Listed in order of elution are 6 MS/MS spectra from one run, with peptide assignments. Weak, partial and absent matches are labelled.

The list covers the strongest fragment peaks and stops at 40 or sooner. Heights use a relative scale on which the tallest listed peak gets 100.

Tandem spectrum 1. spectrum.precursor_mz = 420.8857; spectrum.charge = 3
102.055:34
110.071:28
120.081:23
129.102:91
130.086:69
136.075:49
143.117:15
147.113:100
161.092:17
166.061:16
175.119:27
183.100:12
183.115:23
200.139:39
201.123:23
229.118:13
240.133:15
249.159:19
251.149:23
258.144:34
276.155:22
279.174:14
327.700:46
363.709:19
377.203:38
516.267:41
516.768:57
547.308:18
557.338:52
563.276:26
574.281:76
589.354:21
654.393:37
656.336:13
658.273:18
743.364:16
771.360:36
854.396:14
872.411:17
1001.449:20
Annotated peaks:
y1+: 147.11
y2+: 276.16
y3+: 377.20
y5+: 547.31
y9++: 516.77
y10++: 574.28
b2+: 229.12
b7+: 771.36
y1-H2O+: 129.10
y1-NH3+: 130.09
y2-H2O+: 258.14
a2+: 201.12
a7+: 743.36
imm(E): 102.06
Best match: LDEREAGITEK
Match probability: 99%
Modifications: none
Theoretical neutral mass: 1259.6357 Da
Precursor error: -0.4 ppm
Cleavages seen: 7 of 10
Residues the ladder does not order: E3-A6

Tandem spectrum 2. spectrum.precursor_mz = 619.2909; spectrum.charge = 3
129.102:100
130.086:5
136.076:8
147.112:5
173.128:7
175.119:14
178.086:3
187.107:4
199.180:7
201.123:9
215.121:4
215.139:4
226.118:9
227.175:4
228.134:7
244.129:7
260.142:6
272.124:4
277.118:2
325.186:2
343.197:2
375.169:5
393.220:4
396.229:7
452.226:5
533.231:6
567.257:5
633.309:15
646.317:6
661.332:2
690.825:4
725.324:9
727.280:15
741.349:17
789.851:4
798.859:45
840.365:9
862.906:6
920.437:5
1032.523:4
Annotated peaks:
y1+: 175.12
y3+: 393.22
y6++: 396.23
y10++: 633.31
y11++: 690.83
y12++: 741.35
y13++: 798.86
y14++: 862.91
b2+: 260.14
b3+: 375.17
y13-H2O++: 789.85
Best match: MKDTDSEEEIREAFR
Match probability: 99%
Modifications: none
Theoretical neutral mass: 1854.8418 Da
Precursor error: +4.9 ppm
Cleavages seen: 8 of 14
Residues the ladder does not order: S6-E9, I10-E12, A13-F14

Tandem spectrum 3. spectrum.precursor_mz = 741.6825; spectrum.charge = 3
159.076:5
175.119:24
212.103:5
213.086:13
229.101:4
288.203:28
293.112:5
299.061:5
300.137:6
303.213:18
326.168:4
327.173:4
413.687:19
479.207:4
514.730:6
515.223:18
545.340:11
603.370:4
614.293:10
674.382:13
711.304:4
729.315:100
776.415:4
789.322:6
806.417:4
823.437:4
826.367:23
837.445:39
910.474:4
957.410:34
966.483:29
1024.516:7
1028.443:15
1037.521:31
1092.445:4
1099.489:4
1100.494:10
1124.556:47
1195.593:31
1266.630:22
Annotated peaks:
y1+: 175.12
y2+: 303.21
y4+: 545.34
y5+: 674.38
y6+: 837.45
y7+: 966.48
y8+: 1037.52
y9+: 1124.56
y10+: 1195.59
y11+: 1266.63
b4+: 515.22
b5+: 614.29
b6+: 729.32
b7+: 826.37
b7++: 413.69
b8+: 957.41
b8++: 479.21
b9+: 1028.44
b9++: 514.73
b10+: 1099.49
b6-H2O+: 711.30
int(AS): 159.08
int(DP): 213.09
int(PM): 229.10
int(EY): 293.11
int(PMA): 300.14
Best match: RNEDVDPMAASAEYELEKR
Match probability: 99%
Modifications: none
Theoretical neutral mass: 2222.0274 Da
Precursor error: -0.8 ppm
Cleavages seen: 14 of 18
Residues the ladder does not order: R1-D4, L16-E17

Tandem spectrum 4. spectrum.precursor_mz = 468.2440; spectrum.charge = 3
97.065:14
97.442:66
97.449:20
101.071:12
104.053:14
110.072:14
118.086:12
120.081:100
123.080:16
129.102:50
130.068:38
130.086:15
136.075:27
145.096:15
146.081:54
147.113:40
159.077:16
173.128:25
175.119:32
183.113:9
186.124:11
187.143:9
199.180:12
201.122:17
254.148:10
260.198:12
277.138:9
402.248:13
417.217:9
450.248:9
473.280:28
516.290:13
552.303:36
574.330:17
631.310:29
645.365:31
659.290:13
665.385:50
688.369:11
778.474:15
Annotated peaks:
y1+: 175.12
y3+: 402.25
y4+: 473.28
y5+: 574.33
y6+: 645.37
b6+: 659.29
imm(Q): 101.07
Best match: ETDLEAVATAVQR
Match probability: 90%
Modifications: none
Theoretical neutral mass: 1401.7100 Da
Precursor error: +0.1 ppm
Cleavages seen: 6 of 12
Residues the ladder does not order: E1-A6, V11-Q12

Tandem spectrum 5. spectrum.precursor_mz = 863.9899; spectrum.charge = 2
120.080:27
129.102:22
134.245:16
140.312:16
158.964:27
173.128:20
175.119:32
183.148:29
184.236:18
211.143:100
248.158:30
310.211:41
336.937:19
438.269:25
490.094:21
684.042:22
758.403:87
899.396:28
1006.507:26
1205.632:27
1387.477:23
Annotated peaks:
y2+: 248.16
y7+: 758.40
y9+: 1006.51
y11+: 1205.63
b3+: 310.21
y1-H2O+: 129.10
int(PLVQ): 438.27
imm(F): 120.08
Best match: LVPLVQATFPENAVTK
Match probability: 80%
Other possibilities: LPVLVQATFPENAVTK [10%]
Two adjacent residues could be the other way round.

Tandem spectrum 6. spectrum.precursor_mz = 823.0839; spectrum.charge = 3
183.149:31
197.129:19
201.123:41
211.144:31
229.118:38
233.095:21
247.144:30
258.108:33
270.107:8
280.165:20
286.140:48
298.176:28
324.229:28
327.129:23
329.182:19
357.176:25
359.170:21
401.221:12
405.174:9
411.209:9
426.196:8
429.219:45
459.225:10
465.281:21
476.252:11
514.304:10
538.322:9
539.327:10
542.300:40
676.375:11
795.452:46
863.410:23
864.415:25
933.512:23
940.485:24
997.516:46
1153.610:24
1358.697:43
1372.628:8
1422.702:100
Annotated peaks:
y8+: 940.49
y9+: 997.52
y11+: 1153.61
y14+: 1422.70
b2+: 229.12
b3+: 286.14
b4+: 357.18
y9-CH4SO+: 933.51
y14-CH4SO+: 1358.70
a2+: 201.12
a4+: 329.18
int(EGA): 258.11
int(PGD): 270.11
int(PVT-H2O): 280.17
int(PVT): 298.18
int(PGDG): 327.13
int(EGAF): 405.17
int(PGDGV): 426.20
int(PVTM): 429.22
int(PVTML): 542.30
Best match: VEGAFPVTMLPGDGVGPELM(ox)HAVK
Match probability: 90%
Modifications: oxidation on M20
Theoretical neutral mass: 2466.2287 Da
Precursor error: +0.5 ppm
Cleavages seen: 7 of 23
Residues the ladder does not order: V1-E2, F5-L10, P11-D13, G14-V15, P17-K24

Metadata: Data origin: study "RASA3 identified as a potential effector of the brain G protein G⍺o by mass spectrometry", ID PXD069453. The sample is from Mus musculus. Recorded for this sample: material: whole brain lysate immunoprecipitate; treatment: control IgG IP; extract: gel plug in-gel tryptic digest. Proteolysis was carried out with trypsin. Setup: Q Exactive Plus, HCD.